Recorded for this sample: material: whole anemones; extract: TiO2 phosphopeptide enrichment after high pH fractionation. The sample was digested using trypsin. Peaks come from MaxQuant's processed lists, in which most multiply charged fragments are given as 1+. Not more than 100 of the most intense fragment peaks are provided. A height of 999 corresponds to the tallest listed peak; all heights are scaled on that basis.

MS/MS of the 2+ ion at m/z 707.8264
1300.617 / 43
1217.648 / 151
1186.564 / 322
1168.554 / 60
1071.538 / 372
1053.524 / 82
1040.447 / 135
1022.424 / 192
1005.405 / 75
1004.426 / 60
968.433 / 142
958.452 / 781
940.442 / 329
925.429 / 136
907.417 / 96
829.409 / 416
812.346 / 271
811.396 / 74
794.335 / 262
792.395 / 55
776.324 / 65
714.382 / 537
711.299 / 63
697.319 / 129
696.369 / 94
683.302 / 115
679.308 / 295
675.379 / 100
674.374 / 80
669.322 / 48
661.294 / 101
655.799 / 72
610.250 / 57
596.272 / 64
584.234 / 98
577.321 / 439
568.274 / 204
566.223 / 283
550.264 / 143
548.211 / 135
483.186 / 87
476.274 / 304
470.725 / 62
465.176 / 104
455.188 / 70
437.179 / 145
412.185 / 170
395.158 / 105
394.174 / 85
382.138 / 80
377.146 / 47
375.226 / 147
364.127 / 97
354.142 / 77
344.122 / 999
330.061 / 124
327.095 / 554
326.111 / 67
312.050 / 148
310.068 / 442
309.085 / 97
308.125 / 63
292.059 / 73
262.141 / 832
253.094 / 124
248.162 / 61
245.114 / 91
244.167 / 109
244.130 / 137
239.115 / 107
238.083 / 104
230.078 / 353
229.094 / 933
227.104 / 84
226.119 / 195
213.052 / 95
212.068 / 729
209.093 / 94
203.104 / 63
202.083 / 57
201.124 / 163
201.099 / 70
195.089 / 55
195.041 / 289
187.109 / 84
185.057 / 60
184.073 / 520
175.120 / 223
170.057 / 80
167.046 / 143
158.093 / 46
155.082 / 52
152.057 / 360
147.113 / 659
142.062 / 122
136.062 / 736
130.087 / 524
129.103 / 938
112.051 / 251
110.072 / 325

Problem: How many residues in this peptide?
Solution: It has 12 residues.

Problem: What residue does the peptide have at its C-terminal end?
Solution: Lysine (K)

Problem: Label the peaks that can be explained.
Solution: 147.113 y1 +K; 262.141 y2 +D; 375.226 y3 +I; 476.274 y4 +T; 577.321 y5 +T; 714.382 y6 +H; 829.409 y7 +D; 958.452 y8 +E; 1071.538 y9 +I; 1186.564 y10 +D; 1300.617 y11 +N; 229.094 b2 +NN; 344.122 b3 +D; 129.103 y1-H2O; 130.087 y1-NH3; 244.130 y2-H2O; 245.114 y2-NH3; 696.369 y6-H2O; 811.396 y7-H2O; 940.442 y8-H2O; 470.725 y8-H2O++; 1053.524 y9-H2O; 1168.554 y10-H2O; 212.068 b2-NH3; 326.111 b3-H2O; 327.095 b3-NH3; 1022.424 b9-H2O; 201.099 a2; 202.083 int(ND-CO); 203.104 int(TT); 230.078 int(ND); 239.115 int(HT); 253.094 int(DH); 354.142 int(DHT); 364.127 int(EDH-H2O); 382.138 int(EDH); 455.188 int(DHTT); 483.186 int(EDHT); 110.072 H immonium

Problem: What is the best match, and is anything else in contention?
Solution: {"NNDIEDHTTIDK": "secure"}

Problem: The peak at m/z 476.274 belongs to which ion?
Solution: m/z 476.274 is due to y4, that is, the last 4 residues (TIDK), charge 1+.

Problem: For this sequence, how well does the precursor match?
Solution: Calculation gives m/z 707.8259, hence an error of +0.7 ppm.

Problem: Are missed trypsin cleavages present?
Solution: There are none.

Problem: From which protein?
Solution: Glycosyl hydrolase family 13 catalytic domain-containing protein (A0A913XXK1), residues 125 to 136.